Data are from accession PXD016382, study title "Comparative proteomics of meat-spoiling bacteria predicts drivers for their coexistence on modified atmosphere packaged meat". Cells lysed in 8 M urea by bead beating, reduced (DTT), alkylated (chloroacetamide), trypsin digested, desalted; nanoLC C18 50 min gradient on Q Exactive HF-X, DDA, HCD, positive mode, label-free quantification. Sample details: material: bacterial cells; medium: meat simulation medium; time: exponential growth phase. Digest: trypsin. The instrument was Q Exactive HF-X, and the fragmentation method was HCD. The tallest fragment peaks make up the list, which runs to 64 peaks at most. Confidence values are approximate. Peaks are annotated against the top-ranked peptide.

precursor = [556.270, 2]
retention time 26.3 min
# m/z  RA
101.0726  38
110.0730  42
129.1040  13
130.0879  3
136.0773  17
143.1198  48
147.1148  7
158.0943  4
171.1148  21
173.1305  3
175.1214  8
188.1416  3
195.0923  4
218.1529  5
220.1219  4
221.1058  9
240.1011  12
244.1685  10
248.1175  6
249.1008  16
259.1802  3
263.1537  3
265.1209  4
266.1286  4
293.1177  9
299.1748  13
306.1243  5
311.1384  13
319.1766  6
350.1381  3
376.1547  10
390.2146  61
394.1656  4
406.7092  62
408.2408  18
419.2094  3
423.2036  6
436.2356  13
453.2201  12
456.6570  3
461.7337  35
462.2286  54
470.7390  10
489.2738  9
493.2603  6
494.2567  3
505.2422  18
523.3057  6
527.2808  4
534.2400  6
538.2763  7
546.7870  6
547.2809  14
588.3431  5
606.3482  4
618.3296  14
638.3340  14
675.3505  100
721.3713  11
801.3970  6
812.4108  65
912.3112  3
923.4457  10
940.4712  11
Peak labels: 101.07 [immonium Q]; 110.07 [immonium H]; 129.10 [y1-H2O+]; 130.09 [y1-NH3+]; 136.08 [immonium Y]; 147.11 [y1+]; 240.10 [b2+]; 244.17 [y2+]; 311.14 [b3+]; 523.31 [y5+]; 638.33 [y6+]; 801.40 [y7+]
Peptide matches:
  [-17.0265]-QQAYDAAHPK (strong, 90%)
Modifications: cyclisation to pyroglutamate on the N-terminus | Molecular formula: C49H70N14O16 | Monoisotopic mass: 1110.5094 Da | Backbone bonds with an ion: 6 of 9 | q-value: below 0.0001 | Measured neutral mass: 1110.525 Da | Order taken from the database: Q1-Q2, A6-H8
Probable co-eluting peptide: GIQHGLDAGSR (2+, m/z 555.79): 171.11 [b2+]; 175.12 [y1+]; 299.17 [b3+]; 319.18 [y3+]; 390.21 [y4+]; 436.24 [b4+]; 493.26 [b5+]; 505.24 [y5+]; 606.35 [b6+]; 618.33 [y6+]; 675.35 [y7+]; 721.37 [b7+]; 812.41 [y8+]; 940.47 [y9+]